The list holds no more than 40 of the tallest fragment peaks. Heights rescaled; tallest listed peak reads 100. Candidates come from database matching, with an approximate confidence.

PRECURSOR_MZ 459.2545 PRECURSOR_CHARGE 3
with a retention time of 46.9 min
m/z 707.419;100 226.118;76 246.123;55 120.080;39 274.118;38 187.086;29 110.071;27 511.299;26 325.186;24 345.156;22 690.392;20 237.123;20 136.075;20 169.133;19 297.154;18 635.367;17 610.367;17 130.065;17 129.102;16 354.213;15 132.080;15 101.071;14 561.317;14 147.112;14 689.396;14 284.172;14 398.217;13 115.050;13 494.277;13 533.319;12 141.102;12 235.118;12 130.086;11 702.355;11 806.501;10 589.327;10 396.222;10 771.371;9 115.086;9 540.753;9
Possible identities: {"SWAPQVPVLNHK": "99%"}
Mods: none; Theoretical neutral mass: 1374.7408 Da; Precursor mass error: +0.6 ppm; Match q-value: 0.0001; Order not fixed by the main ion series: S1-W2, P4-V6
Fragment matches: 101.071 (Q immonium), 110.071 (H immonium), 129.102 (y1-H2O), 130.086 (y1-NH3), 147.112 (y1), 226.118 (internal-PQ), 246.123 (a2), 274.118 (b2), 284.172 (y2), 297.154 (internal-APQ), 325.186 (internal-PQV), 345.156 (b3), 354.213 (y6^2+), 396.222 (internal-APQV), 398.217 (y3), 494.277 (y4-NH3), 511.299 (y4), 561.317 (internal-PVLNH), 610.367 (y5), 690.392 (y6-NH3), 707.419 (y6)

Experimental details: The origin of the sample is Arabidopsis thaliana. Sample conditions: material: seedlings; time: 1 week old; genotype: wild type; treatment: GFP-Trap pull-down; extract: GFP-Trap immunoprecipitate, on-bead digest. For digestion, trypsin was used. The instrument was Orbitrap Eclipse, and the fragmentation method was HCD.